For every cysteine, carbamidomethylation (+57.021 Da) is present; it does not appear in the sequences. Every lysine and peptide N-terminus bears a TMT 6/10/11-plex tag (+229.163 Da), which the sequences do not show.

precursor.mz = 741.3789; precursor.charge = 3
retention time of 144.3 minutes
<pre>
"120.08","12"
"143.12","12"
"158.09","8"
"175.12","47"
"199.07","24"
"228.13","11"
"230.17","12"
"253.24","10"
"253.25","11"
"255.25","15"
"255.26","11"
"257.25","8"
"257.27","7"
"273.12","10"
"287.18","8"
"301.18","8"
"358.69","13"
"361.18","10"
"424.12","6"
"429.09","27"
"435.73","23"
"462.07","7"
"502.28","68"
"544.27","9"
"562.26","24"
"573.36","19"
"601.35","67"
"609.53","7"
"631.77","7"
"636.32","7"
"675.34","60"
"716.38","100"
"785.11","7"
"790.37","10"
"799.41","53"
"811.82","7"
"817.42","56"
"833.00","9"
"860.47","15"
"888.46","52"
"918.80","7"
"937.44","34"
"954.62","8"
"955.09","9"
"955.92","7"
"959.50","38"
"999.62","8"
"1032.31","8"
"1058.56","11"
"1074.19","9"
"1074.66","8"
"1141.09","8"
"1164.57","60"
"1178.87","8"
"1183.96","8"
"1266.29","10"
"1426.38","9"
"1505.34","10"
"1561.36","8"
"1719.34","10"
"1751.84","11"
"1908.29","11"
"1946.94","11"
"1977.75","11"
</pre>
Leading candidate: GTGGVDTAAVGGIFDISNADR - almost certain, 99%
Monoisotopic mass: 2221.1178 Da; Precursor error: -1.3 ppm; Bonds covered: 13 of 20; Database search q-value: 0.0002; Protein match: creatine kinase (CKB, A0A3Q2DAT8); Location: 321-341; Order taken from the database: G1-G4, G11-I13, S17-N18, A19-D20
Peak identities: y1 +R at 175.12, y3 +AD at 361.18, y5 +SN at 562.26, y6 +I at 675.34, y7 +D at 790.37, y8 +F at 937.44, y11 +GGI at 1164.57, b4 at 502.28, b5 +V at 601.35, b6 +D at 716.38, b7 +T at 817.42, b8 +A at 888.46, b9 +A at 959.50, b10 +V at 1058.56, y1-NH3 at 158.09, y2-NH3 at 273.12, b7-H2O at 799.41, a5 at 573.36, a8 at 860.47, internal AVG at 228.13, imm(F) at 120.08, intact tag at 230.17

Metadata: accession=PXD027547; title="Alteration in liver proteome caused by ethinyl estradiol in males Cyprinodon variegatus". The sample under study is from Cyprinodon variegatus. Sample details: run type: fraction series; material: liver; sex: male; TMT mix: 5 ethinyl estradiol 100 ng/L pools and 5 solvent control (DMSO) pools; time: 7 days exposure. Proteins were proteolysed with trypsin. Data acquired on LTQ Orbitrap Elite.